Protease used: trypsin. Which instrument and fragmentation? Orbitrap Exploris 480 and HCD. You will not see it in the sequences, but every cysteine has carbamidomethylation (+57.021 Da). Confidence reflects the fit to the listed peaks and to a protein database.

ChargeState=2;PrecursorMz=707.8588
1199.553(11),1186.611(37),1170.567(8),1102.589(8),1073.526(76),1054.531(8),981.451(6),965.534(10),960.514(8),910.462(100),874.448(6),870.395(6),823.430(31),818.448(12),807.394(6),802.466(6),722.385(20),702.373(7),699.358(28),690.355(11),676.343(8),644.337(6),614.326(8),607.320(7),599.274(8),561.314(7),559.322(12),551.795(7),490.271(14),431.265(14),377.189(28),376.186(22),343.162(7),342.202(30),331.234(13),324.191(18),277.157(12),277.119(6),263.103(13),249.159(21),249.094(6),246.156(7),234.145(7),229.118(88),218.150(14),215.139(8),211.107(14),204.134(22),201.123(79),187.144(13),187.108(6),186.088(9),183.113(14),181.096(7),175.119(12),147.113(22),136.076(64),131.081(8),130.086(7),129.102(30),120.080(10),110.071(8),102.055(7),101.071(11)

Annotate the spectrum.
{"101.07": "Q immonium", "102.06": "a1", "129.10": "y1-H2O", "130.09": "y1-NH3", "136.08": "Y immonium", "147.11": "y1", "187.11": "y2-NH3", "201.12": "a2", "204.13": "y2", "211.11": "b2-H2O", "229.12": "b2", "249.16": "int(LY-CO)", "277.16": "int(LY)", "324.19": "b3-H2O", "342.20": "b3", "431.27": "y4", "559.32": "y5", "722.39": "y6", "823.43": "y7", "910.46": "y8", "1073.53": "y9", "1186.61": "y10"}

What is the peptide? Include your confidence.
EVLYSTYQNIGK (very likely, 90%)